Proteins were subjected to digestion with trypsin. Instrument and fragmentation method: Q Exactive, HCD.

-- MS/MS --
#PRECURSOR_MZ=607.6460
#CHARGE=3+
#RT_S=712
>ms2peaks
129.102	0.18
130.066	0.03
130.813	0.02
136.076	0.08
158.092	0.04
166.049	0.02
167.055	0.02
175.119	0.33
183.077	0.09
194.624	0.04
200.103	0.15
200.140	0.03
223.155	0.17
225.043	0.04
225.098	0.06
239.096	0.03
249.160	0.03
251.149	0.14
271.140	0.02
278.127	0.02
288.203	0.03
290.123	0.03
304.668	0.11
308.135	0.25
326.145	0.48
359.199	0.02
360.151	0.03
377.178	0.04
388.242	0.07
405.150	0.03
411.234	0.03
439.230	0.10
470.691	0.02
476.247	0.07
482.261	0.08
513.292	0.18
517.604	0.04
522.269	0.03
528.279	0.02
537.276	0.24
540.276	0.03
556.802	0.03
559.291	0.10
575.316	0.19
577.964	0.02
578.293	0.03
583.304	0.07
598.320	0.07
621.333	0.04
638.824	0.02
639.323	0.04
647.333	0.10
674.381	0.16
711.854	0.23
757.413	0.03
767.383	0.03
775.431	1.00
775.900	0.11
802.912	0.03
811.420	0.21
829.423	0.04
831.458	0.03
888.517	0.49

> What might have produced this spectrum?
1. AQAKEQGYVETLDGRR: 99%

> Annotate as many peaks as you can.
{"136.08": "imm Y", "158.09": "y1-17", "175.12": "y1", "183.08": "b2-17", "194.62": "y3(2+)", "200.10": "b2", "271.14": "b3", "388.24": "y3", "517.60": "y13(3+)", "528.28": "b5", "583.30": "y10(2+)", "638.82": "y11-17(2+)", "639.32": "y11-17(2+) iso1", "647.33": "y11(2+)", "711.85": "y12(2+)", "767.38": "y13-17(2+)", "775.90": "y13(2+)", "802.91": "y14-17(2+)", "811.42": "y14(2+)", "829.42": "y7-17"}
Another precursor seems to contribute: TSHITVVVSDR (2+, m/z 607.33): b3 326.15, y3 377.18, b4 439.23, y4 476.25, b5 540.28, y5 575.32, y6 674.38, y7 775.43, y8 888.52